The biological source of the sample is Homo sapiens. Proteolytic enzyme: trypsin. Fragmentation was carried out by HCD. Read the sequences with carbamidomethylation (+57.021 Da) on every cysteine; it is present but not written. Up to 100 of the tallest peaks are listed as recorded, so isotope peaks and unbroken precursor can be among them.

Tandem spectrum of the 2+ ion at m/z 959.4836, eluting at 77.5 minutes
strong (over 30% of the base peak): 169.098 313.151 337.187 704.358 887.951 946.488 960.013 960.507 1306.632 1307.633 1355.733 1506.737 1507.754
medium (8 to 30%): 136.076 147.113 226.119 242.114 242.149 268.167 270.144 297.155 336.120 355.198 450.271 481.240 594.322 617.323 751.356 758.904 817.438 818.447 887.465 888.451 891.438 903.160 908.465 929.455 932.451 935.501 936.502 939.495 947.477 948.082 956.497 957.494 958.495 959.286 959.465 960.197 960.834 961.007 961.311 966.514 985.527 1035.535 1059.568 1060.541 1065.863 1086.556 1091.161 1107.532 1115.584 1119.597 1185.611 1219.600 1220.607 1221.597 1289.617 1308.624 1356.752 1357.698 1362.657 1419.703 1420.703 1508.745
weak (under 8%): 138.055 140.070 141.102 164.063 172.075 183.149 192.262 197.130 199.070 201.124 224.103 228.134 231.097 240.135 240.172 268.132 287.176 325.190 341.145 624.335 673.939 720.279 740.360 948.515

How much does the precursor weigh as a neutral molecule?
The calculation (m/z − 1.00728) × 2 returns 1916.953 Da.

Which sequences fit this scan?
[Carbamyl]-TPAVSISCLELSNNLEK
Confidence in the match: near certain, 99%

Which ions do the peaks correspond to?
147.113 -> y1, 617.323 -> y5, 704.358 -> y6, 817.438 -> y7, 946.488 -> y8, 1059.568 -> y9, 1219.600 -> y10, 1306.632 -> y11, 1506.737 -> y13, 887.465 -> y16++, 242.114 -> b2, 313.151 -> b3, 929.455 -> y8-NH3, 1289.617 -> y11-NH3, 224.103 -> b2-H2O, 481.240 -> b5-H2O, 594.322 -> b6-H2O, 268.167 -> internal PAV, 355.198 -> internal PAVS, 818.447 -> y7 isotope, 1220.607 -> y10 isotope, 1307.633 -> y11 isotope

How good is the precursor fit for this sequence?
The m/z calculates to 959.4829, so the error is +0.7 ppm.

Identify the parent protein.
Proton-coupled zinc antiporter SLC30A1 (SLC30A1, Q9Y6M5), residues 462 to 478.

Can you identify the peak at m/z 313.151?
For m/z 313.151, the assignment is b3: the first 3 residues (TPA), charge 1+.

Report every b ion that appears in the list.
b2 and b3.